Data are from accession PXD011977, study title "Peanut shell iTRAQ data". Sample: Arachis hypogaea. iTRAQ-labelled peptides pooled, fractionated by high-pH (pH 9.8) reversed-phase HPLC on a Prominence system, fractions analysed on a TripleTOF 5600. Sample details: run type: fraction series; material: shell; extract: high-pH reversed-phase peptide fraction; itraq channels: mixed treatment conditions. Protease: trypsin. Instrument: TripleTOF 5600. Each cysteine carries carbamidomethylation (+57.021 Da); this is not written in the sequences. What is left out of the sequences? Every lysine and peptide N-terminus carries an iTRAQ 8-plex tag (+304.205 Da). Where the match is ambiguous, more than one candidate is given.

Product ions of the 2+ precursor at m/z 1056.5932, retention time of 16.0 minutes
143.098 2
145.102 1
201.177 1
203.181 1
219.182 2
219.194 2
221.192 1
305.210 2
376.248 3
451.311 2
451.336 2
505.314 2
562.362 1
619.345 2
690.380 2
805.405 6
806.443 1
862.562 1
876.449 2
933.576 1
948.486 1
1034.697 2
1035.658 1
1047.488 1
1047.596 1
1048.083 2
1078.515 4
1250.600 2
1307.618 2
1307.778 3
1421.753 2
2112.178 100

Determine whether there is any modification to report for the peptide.
No, none to report.

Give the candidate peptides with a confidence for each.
{"AENADASDTAGLLQK": 0.99}

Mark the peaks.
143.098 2 n/a
145.102 1 n/a
201.177 1 n/a
203.181 1 n/a
219.182 2 n/a
219.194 2 n/a
221.192 1 n/a
305.210 2 n/a
376.248 3 b1
451.311 2 y1
451.336 2 n/a
505.314 2 n/a
562.362 1 y2-NH3
619.345 2 b3
690.380 2 b4
805.405 6 b5
806.443 1 n/a
862.562 1 y5
876.449 2 b6
933.576 1 n/a
948.486 1 n/a
1034.697 2 n/a
1035.658 1 n/a
1047.488 1 n/a
1047.596 1 p-H2O^2+
1048.083 2 p-NH3^2+
1078.515 4 b8
1250.600 2 b10
1307.618 2 b11
1307.778 3 y10
1421.753 2 n/a
2112.178 100 n/a

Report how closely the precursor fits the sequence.
Error in ppm: +18.9 (calculated m/z 1056.5733).

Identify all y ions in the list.
y1, y5 and y10.

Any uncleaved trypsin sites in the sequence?
Count: 0.

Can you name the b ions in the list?
b1, b3, b4, b5, b6, b8, b10 and b11.